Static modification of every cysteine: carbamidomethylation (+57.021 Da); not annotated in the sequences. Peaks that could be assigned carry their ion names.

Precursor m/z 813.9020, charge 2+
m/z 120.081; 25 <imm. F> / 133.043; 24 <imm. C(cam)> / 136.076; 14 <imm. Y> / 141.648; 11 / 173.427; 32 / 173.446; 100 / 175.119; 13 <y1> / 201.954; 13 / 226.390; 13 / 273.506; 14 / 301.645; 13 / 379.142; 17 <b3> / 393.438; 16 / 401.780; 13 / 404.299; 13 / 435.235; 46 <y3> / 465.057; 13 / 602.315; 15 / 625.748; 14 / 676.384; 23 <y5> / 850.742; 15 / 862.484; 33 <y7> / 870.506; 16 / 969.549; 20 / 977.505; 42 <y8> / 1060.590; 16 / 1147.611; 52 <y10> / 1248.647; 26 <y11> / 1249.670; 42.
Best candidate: AFCTGLDSVLQPYR
Est. probability: 99%
Modifications: only the fixed ones
Monoisotopic mass: 1625.7872 Da
Explained intensity: 45%
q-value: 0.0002
Species: Mus musculus

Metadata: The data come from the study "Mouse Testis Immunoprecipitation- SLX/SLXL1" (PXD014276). Source organism: Mus musculus. Experimental condition: material: testis lysate; treatment: SLX/SLXL1 antibody immunoprecipitation. Protease for the digest: trypsin. The method of fragmentation was HCD.